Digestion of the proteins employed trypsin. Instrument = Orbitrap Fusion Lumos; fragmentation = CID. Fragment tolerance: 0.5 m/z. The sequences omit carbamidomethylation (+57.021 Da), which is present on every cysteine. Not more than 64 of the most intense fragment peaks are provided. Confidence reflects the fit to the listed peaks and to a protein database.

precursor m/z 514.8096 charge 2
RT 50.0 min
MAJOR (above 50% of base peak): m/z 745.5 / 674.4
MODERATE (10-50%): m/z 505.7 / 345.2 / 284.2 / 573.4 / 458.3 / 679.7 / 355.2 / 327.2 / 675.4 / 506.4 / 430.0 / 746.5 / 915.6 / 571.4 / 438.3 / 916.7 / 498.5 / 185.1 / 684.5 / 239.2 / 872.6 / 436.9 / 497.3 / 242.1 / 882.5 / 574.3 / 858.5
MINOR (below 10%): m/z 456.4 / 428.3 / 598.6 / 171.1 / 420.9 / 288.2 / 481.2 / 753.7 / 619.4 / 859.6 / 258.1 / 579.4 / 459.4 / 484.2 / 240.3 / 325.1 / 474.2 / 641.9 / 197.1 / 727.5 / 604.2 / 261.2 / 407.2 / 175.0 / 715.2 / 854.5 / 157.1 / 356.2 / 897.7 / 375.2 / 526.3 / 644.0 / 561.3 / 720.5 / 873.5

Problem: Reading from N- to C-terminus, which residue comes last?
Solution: Arginine [R].

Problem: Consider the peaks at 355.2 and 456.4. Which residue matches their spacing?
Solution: The residue matching the gap of 101.2 is threonine (T), residue mass 101.0.

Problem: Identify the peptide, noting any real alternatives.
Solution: IGLATDIGLR
Probability correct: 99%

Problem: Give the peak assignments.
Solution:
mz,ion
157.1,y1-H2O
171.1,b2
175.0,y1
284.2,b3
288.2,y2
327.2,a4 or y3-H2O
345.2,y3
355.2,b4
356.2,b4 iso1
428.3,a5
430.0,y8++
438.3,b5-H2O
456.4,b5
458.3,y4
459.4,y4 iso1
505.7,parent-H2O++
571.4,b6
573.4,y5
574.3,y5 iso1
674.4,y6
675.4,y6 iso1
684.5,b7
727.5,y7-H2O
745.5,y7
746.5,y7 iso1
854.5,b9
858.5,y8
859.6,y8 iso1
915.6,y9

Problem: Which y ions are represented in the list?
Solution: y1, y2, y3, y4, y5, y6, y7, y8 and y9.

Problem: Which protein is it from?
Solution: PPM-type phosphatase domain-containing protein (H641_02237, U1GIB5), residues 29 to 38.